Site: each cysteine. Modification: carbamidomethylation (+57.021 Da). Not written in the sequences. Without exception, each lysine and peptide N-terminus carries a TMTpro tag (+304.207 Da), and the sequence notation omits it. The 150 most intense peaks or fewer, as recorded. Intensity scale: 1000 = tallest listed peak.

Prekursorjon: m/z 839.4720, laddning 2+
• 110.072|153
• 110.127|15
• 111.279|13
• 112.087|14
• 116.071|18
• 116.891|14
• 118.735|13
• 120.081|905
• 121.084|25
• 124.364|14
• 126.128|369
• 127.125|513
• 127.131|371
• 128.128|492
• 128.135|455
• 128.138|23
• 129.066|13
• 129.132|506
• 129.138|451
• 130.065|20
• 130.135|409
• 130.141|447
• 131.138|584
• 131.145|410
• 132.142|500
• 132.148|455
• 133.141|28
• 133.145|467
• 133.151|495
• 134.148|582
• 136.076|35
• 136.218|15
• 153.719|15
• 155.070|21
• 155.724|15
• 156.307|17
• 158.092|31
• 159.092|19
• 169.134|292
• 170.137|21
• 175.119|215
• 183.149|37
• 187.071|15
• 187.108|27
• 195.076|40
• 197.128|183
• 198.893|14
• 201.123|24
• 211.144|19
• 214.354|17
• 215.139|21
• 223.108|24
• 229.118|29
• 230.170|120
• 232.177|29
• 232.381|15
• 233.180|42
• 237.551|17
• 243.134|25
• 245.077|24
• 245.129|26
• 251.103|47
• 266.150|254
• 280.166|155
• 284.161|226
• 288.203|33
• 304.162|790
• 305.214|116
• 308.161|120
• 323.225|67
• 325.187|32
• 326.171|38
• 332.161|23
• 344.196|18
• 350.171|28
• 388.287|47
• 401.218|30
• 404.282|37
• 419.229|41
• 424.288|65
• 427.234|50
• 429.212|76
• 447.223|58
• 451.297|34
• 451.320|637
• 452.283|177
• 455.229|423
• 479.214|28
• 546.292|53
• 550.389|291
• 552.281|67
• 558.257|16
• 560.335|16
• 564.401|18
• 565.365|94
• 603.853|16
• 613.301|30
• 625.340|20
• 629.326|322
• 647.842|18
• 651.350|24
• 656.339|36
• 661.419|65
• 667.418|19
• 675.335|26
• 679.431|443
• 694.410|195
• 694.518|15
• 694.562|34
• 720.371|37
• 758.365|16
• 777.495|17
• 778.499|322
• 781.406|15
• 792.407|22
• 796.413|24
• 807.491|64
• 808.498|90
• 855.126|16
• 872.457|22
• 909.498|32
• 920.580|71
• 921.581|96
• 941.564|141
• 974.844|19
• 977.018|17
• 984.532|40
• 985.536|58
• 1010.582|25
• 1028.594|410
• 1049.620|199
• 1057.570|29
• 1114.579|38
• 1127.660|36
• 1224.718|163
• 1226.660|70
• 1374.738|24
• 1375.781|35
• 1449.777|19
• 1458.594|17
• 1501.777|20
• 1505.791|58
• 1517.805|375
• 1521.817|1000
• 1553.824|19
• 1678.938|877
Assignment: FLELLEPLN(+0.98)ER
Confidence: secure
Modified residues: deamidation on N9; Elemental formula: C71[13C]7H125N15[15N]2O23; Precursor mass error: -0.9 ppm; Bonds covered: 8 of 10; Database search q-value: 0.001; Taxon: Python bivittatus; Residues the ladder does not order: P7-N9
Fragment assignments: 175.119 y1; 304.162 y2; 629.326 y5; 758.365 y6; 984.532 y8; 1226.660 y10; 452.283 b1; 565.365 b2; 694.410 b3; 807.491 b4; 920.580 b5; 1049.620 b6; 158.092 y1-NH3; 424.288 a1; 326.171 int(PLN(+0.98)); 112.087 imm(R-NH3); 120.081 imm(F); 305.214 tag ion; 126.128 reporter; 127.125 reporter; 127.131 reporter; 128.128 reporter; 128.135 reporter; 128.138 reporter; 129.132 reporter; 129.138 reporter; 130.135 reporter; 130.141 reporter; 131.138 reporter; 131.145 reporter; 132.142 reporter; 132.148 reporter; 133.141 reporter; 133.145 reporter; 133.151 reporter; 134.148 reporter; 121.084 imm(F) M+1

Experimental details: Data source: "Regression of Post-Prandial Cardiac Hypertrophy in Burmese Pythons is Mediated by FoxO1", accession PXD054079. organism=Python bivittatus. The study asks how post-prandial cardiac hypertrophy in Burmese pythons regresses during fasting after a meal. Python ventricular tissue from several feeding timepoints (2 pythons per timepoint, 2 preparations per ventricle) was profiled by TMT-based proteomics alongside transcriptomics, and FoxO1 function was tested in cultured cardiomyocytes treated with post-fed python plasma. Protease: trypsin. For these measurements the instrument was Q Exactive HF-X. Multiply charged fragments may be listed at their singly charged m/z, since the data were charge-deconvoluted.